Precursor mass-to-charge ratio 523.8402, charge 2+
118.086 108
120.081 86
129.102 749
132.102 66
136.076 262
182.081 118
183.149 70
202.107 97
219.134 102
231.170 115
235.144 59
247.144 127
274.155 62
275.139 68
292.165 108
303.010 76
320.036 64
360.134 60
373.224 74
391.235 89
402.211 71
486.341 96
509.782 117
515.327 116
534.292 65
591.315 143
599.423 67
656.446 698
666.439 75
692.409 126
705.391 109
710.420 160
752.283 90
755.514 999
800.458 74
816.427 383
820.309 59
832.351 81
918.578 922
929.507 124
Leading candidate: KYVGLVRVL [secure, 99%]
Explained intensity: 52%; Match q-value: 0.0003; Taxon: Homo sapiens
Fragment matches: y(1) 132.102, imm. Y 136.076, y(2) 231.170, b(2)-H2O 274.155, b(2)-NH3 275.139, b(2) 292.165, b(3)-H2O 373.224, b(3) 391.235, y(4) 486.341, precursor-NH3++ 515.327, y(5) 599.423, y(6) 656.446, y(7) 755.514, y(8) 918.578

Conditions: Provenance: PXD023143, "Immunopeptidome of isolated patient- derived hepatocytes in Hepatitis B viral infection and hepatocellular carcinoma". Sampled organism(s): Homo sapiens. Sample details: extract: HLA-I bound peptides (immunoprecipitation). No enzymatic digestion preceded the measurement of these peptides. Instrument used: Orbitrap Fusion Lumos. Fragmentation used: HCD.